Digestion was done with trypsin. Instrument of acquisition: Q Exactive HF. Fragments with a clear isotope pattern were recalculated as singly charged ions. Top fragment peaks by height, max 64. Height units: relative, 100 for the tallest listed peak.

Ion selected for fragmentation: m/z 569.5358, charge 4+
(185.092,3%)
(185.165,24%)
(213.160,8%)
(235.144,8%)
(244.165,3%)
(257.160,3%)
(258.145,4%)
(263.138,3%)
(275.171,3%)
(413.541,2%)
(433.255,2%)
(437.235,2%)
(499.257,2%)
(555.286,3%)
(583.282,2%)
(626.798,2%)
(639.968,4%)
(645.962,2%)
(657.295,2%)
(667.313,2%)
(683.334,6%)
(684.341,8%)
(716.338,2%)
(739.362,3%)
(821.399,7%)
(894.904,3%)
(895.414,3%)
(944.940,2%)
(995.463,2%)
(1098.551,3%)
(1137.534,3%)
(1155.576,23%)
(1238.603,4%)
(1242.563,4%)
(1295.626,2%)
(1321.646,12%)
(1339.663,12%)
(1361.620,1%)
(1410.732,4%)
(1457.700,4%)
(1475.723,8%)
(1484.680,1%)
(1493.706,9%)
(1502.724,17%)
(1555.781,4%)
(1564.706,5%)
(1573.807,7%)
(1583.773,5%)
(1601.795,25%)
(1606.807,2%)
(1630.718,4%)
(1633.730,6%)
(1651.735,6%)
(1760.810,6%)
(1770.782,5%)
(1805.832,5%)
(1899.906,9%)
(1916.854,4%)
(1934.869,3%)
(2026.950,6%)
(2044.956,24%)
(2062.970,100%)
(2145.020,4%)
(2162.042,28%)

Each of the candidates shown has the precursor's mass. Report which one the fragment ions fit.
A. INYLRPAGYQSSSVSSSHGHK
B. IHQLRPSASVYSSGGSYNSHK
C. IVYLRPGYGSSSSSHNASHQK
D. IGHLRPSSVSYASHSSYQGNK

C
For the b and y ions, the match counts are 3 for A, 1 for B, 11 for C and 1 for D.

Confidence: very high
Fragment matches: 275.171 y2, 499.257 y4, 684.341 y6, 821.399 y7, 995.463 y9, 657.295 y13++, 1630.718 y16, 1899.906 y18, 2062.970 y19, 2162.042 y20, 213.160 b2, 257.160 y2-H2O, 258.145 y2-NH3, 667.313 y6-NH3, 2044.956 y19-H2O, 2145.020 y20-NH3, 185.165 a2, 235.144 int. VY-CO, 263.138 int. VY, 433.255 int. YLR